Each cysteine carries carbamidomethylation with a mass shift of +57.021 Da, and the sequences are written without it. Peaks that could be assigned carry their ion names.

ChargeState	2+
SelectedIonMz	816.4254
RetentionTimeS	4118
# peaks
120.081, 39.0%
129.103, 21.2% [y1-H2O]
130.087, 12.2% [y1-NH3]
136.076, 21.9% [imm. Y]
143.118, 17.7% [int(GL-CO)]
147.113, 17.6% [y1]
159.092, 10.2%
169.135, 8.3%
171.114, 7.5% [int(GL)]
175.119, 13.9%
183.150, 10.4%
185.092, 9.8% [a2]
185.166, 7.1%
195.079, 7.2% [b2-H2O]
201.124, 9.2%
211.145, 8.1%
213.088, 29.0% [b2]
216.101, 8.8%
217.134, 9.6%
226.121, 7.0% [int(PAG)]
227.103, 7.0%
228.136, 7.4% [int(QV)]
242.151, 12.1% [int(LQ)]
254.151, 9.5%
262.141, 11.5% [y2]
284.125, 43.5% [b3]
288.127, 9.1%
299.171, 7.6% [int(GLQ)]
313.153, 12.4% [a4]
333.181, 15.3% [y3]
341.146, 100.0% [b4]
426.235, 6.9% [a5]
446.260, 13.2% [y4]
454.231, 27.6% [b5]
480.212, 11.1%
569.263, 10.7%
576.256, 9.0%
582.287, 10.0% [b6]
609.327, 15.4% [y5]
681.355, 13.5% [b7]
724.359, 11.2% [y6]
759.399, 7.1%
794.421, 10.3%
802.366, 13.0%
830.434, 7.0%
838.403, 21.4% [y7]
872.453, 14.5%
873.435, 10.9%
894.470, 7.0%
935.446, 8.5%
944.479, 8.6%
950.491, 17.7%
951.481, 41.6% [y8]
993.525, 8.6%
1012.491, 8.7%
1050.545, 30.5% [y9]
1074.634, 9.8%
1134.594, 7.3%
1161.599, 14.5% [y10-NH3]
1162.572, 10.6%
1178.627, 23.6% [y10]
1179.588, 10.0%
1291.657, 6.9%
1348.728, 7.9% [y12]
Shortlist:
  (+27.99)-SPAGLQVLNDYLADK (good, 90%)
Molecular formula: C72H114N18O25
Theoretical neutral mass: 1630.8203 Da
Error: +9.8 ppm
Matched intensity: 63%
Bond coverage: 13 of 14
Taxon: Homo sapiens
Residues whose order the peaks leave open: S1-P2

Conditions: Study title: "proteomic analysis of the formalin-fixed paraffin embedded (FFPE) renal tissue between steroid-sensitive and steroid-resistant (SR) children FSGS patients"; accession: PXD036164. Origin (species): Homo sapiens. Recorded for this sample: material: kidney biopsy, formalin-fixed paraffin-embedded; clinical group: focal segmental glomerulosclerosis (children). Cleaved with trypsin. The fragmentation method was HCD, and the measurements were made on Q Exactive HF.